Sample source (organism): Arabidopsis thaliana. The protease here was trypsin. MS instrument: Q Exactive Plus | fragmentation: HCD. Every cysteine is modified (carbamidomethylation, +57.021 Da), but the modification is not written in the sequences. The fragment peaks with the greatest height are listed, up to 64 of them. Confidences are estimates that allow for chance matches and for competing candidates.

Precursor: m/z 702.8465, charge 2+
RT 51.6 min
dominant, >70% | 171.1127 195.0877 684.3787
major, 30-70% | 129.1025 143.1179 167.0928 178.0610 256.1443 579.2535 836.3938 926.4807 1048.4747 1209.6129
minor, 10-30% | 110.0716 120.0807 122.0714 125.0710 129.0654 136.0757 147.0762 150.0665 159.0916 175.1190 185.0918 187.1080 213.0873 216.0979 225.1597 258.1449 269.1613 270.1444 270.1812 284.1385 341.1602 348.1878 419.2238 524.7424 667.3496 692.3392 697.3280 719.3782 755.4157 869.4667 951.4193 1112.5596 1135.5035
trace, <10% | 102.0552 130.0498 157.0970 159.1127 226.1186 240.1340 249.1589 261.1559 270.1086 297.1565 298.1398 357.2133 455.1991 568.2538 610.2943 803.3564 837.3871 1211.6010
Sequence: VAVSPDGSLCASGGK
Estimated confidence: 0.99
Mods: only the fixed ones | Calculated mass: 1403.6715 Da | Bonds covered: 10 of 14 | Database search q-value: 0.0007 | Precursor neutral mass: 1403.678 Da | Termini: one end was not made by the enzyme | Order not shown by the fragments: V1-A2, G7-S8, G13-K15
Peak labels: y1-H2O 129.10, a2 143.12, b2 171.11, y2-NH3 187.11, internal ASG 216.10, internal AVS-H2O 240.13, internal AVS 258.14, y3 261.16, internal PDG 270.11, b3 270.18, y4 348.19, b4 357.21, y5 419.22, y11^2 524.74, y12^2 568.25, y6 579.25, y7 692.34, y9 836.39, y10 951.42, y11 1048.47, y12 1135.50